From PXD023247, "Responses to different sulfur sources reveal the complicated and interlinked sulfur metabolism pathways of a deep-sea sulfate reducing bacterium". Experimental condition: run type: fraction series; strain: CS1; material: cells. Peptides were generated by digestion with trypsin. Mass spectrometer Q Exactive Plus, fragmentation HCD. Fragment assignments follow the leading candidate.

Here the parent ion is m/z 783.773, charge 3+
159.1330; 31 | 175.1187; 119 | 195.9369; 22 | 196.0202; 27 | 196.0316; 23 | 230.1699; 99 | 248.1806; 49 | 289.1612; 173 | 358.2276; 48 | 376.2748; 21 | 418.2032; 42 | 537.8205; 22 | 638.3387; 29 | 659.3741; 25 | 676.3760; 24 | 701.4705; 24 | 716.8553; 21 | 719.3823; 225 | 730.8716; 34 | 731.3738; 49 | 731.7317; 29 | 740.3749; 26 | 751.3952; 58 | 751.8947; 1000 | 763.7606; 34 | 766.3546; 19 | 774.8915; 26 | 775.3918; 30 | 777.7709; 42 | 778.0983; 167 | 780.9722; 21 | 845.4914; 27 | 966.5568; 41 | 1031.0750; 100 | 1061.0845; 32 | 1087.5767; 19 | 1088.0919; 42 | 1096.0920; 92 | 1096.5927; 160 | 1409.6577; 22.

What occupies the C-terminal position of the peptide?
Arginine, symbol R.

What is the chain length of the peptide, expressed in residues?
The peptide is 14 residues long.

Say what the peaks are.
[(289.1612, "y2"), (778.0983, "parent-NH3+++"), (175.1187, "y1"), (1031.0750, "b12++"), (230.1699, "tag ion"), (418.2032, "y3"), (1088.0919, "b13++"), (777.7709, "parent-H2O+++"), (966.5568, "b11++"), (638.3387, "y8++"), (845.4914, "b9++"), (701.4705, "b3"), (537.8205, "b6++"), (780.9722, "b8++")]

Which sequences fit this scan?
  (+229.16)-GGK(+229.16)PFEK(+229.16)EELEENR (0.99)

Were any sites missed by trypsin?
1, namely after K7.

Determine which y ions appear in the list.
y1, y2, y3 and y8.

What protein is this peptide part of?
succinate dehydrogenase (DQK91_19490, A0A6P1ZEP4), residues 120 to 133.

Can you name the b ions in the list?
b3, b6, b8, b9, b11, b12 and b13.